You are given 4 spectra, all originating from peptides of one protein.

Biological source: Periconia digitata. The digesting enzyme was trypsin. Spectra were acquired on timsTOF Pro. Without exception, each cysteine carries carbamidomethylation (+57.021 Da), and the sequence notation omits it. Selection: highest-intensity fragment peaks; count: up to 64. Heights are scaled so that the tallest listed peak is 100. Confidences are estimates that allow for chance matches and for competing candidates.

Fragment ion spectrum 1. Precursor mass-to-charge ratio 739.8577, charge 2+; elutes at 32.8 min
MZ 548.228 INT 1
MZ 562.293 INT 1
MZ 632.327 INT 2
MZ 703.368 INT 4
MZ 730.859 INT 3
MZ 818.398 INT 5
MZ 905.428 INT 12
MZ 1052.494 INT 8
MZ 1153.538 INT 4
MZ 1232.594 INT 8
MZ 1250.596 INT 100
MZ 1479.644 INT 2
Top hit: DIPTFSDAASIADR
Assignment confidence: 0.99
Other contenders: none
Annotation:
| m/z | ion |
|---|---|
| 548.228 | internal-PTFSD |
| 632.327 | y6 |
| 703.368 | y7 |
| 730.859 | prec-H2O++ |
| 818.398 | y8 |
| 905.428 | y9 |
| 1052.494 | y10 |
| 1153.538 | y11 |
| 1232.594 | y12-H2O |
| 1250.596 | y12 |

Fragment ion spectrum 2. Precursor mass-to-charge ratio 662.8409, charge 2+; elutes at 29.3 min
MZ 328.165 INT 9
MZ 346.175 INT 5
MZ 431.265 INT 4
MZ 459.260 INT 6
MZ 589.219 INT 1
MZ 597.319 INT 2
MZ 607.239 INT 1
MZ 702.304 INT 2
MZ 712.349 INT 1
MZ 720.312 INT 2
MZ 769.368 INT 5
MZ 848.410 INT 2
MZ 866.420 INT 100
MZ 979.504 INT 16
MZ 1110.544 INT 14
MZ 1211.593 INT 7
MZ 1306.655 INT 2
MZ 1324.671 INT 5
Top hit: ITMLPGDYSSIK
Assignment confidence: 0.99
Other contenders: none
Annotation:
| m/z | ion |
|---|---|
| 328.165 | b3-H2O |
| 346.175 | b3 |
| 431.265 | a4 |
| 459.260 | b4 |
| 597.319 | y5 |
| 712.349 | y6 |
| 769.368 | y7 |
| 848.410 | y8-H2O |
| 866.420 | y8 |
| 979.504 | y9 |
| 1110.544 | y10 |
| 1211.593 | y11 |
| 1324.671 | prec |

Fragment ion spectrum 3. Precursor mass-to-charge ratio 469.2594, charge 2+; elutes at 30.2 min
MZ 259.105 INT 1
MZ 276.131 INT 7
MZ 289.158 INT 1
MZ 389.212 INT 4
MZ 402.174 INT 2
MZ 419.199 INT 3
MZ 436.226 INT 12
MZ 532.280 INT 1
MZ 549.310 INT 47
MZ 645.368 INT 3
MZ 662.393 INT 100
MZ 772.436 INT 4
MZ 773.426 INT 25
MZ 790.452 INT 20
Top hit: FQILFNR
Assignment confidence: 0.99
Other contenders: none
Annotation:
| m/z | ion |
|---|---|
| 259.105 | b2-NH3 |
| 276.131 | b2 |
| 289.158 | y2 |
| 389.212 | b3 |
| 419.199 | y3-NH3 |
| 436.226 | y3 |
| 532.280 | y4-NH3 |
| 549.310 | y4 |
| 645.368 | y5-NH3 |
| 662.393 | y5 |
| 773.426 | y6-NH3 |
| 790.452 | y6 |

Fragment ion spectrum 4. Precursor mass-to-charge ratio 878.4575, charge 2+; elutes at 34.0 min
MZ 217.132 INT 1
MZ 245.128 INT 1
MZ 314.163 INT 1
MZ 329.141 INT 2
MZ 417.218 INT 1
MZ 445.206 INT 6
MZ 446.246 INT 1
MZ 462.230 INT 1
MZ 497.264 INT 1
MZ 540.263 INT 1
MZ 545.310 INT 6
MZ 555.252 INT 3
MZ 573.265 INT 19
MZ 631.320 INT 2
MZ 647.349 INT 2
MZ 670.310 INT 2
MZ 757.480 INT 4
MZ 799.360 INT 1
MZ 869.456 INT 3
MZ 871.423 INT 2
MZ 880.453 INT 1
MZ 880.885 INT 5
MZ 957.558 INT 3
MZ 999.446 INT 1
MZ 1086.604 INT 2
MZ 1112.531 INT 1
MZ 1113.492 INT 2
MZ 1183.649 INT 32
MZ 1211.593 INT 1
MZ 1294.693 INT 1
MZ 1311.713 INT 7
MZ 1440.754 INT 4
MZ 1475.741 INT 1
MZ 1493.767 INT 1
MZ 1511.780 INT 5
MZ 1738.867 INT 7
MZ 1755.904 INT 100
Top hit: MLAEQPEAELVVLGEK
Assignment confidence: 0.99
Other contenders: none
Annotation:
| m/z | ion |
|---|---|
| 245.128 | b2 |
| 417.218 | a4 |
| 445.206 | b4 |
| 540.263 | internal-PEAEL |
| 555.252 | b5-H2O |
| 573.265 | b5 |
| 647.349 | y12-H2O++ |
| 670.310 | b6 |
| 757.480 | y7 |
| 799.360 | b7 |
| 869.456 | prec-H2O++ |
| 957.558 | y9 |
| 999.446 | b9 |
| 1086.604 | y10 |
| 1112.531 | b10 |
| 1183.649 | y11 |
| 1211.593 | b11 |
| 1294.693 | y12-NH3 |
| 1311.713 | y12 |
| 1440.754 | y13 |
| 1493.767 | y14-H2O |
| 1511.780 | y14 |
| 1755.904 | prec |

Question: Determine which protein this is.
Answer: ATP synthase subunit gamma (PDIGIT_LOCUS2127, A0A9W4U644).

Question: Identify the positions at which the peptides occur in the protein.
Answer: MLAEQPEAELVVLGEK (125-140), DIPTFSDAASIADR (163-176), ITMLPGDYSSIK (177-188), FQILFNR (274-280).

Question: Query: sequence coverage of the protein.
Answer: 16% of the sequence (49 out of 303 residues).